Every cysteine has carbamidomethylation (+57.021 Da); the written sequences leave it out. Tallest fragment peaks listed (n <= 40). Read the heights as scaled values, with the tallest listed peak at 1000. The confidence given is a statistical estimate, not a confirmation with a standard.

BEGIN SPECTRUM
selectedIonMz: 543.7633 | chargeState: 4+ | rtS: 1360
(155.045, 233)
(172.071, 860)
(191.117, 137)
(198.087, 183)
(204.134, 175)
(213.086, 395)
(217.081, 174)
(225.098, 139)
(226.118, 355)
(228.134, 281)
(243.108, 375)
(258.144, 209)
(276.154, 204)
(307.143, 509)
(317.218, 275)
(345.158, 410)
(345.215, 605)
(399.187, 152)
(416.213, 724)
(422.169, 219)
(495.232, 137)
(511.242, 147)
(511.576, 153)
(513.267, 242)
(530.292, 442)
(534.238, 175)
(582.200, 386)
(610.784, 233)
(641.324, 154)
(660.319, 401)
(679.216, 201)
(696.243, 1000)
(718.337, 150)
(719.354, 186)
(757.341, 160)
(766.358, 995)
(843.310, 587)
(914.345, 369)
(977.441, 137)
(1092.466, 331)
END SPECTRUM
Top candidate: not identified
Precursor neutral mass: 2171.024 Da

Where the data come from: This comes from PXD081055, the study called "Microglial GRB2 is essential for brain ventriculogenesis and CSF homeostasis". The sample is from Mus musculus. Recorded for this sample: material: whole brain; genotype: wild type (Grb2 fl/fl control). The proteins were cleaved with trypsin. Instrument used: Q Exactive Plus. Fragmentation used: HCD.